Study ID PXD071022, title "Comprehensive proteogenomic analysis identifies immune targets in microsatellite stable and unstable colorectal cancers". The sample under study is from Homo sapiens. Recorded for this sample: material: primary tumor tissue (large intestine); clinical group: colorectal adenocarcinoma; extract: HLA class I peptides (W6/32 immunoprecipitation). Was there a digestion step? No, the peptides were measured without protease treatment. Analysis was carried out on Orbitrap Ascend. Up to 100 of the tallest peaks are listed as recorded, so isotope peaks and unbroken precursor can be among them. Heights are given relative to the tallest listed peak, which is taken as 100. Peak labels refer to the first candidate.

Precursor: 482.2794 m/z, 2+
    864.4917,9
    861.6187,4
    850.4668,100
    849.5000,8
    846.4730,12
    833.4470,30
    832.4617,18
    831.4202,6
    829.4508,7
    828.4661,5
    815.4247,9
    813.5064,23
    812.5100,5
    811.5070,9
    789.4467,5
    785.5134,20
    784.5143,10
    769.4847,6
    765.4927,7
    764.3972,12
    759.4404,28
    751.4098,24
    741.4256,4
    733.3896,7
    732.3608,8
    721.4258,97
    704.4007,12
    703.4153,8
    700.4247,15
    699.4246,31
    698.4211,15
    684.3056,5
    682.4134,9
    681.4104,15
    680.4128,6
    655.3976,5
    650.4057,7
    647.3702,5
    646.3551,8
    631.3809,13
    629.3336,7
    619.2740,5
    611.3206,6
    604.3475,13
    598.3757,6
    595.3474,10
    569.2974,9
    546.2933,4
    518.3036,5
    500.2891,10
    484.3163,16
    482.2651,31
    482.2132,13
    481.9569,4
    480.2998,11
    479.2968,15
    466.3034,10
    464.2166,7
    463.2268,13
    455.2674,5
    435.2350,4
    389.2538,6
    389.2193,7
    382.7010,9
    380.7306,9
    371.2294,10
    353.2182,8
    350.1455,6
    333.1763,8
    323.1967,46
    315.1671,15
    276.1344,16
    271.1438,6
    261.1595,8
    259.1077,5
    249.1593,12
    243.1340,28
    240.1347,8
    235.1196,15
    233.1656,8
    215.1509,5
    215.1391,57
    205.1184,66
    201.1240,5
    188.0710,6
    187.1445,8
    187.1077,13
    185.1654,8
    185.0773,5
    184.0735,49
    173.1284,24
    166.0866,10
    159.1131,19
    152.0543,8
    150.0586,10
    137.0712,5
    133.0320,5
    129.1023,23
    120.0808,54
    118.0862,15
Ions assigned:
- y1 +V, 118.0862
- y2 +S, 205.1184
- y3 +Q, 333.1763
- y6 +KLF, 721.4258
- y7 +E, 850.4668
- b2 +IE, 243.1340
- b3 +K, 371.2294
- b4 +L, 484.3163
- b5 +F, 631.3809
- b6 +Q, 759.4404
- b7 +S, 846.4730
- y2-H2O, 187.1077
- y3-H2O, 315.1671
- y6-H2O, 703.4153
- y6-NH3, 704.4007
- y7-H2O, 832.4617
- y7-NH3, 833.4470
- b3-H2O, 353.2182
- b4-H2O, 466.3034
- b6-H2O, 741.4256
- b7-H2O, 828.4661
- b7-NH3, 829.4508
- a2, 215.1391
- internal-LF-CO, 233.1656
- internal-LF, 261.1595
- internal-FQ, 276.1344
- internal-LFQ, 389.2193
- internal-KLF, 389.2538
- immonium F, 120.0808
Best candidate: IEKLFQSV, 99%
Modifications: none
Formula: C45H74N10O13
Intensity explained: 47%
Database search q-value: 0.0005
Order not fixed by the main ion series: none